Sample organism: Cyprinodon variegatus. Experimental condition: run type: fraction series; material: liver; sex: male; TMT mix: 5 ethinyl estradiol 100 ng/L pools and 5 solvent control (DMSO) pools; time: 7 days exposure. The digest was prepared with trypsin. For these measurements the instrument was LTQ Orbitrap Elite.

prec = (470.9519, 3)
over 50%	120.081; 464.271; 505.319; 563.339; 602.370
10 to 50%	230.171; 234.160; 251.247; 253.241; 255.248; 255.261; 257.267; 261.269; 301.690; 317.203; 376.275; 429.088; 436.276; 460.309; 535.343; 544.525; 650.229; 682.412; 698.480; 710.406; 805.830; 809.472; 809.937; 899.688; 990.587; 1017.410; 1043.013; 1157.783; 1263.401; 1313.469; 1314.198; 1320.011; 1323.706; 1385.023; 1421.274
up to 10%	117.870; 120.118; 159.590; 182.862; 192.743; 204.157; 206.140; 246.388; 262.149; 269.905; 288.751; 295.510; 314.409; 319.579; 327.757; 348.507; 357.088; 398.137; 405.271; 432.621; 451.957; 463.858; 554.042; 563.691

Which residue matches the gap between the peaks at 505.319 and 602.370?
The observed gap, 97.051, agrees with the residue mass of proline (P), 97.053.

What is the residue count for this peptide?
Peptide length = 8 residues.

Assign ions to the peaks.
y1 +K(+229.16) 376.28
y2 +E 505.32
y3 +P 602.37
y3^2+ 301.69
b1 +(+229.16)-S 317.20
b2 +F 464.27
b3 +V 563.34
b4 +F 710.41
b5 +V 809.47
a2 436.28
a3 535.34
a4 682.41
imm(F) 120.08
tag ion 230.17

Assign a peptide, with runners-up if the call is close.
(+229.16)-SFVFVPEK(+229.16)
Confidence in the match: 99%

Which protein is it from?
Scavenger receptor class B, member 2a (A0A3Q2E7Y1), residues 118 to 125; the same sequence is also encoded elsewhere (other genes: 1).

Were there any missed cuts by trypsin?
The peptide contains none.

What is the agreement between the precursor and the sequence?
Calculated m/z 470.9514 implies an error of +1.0 ppm.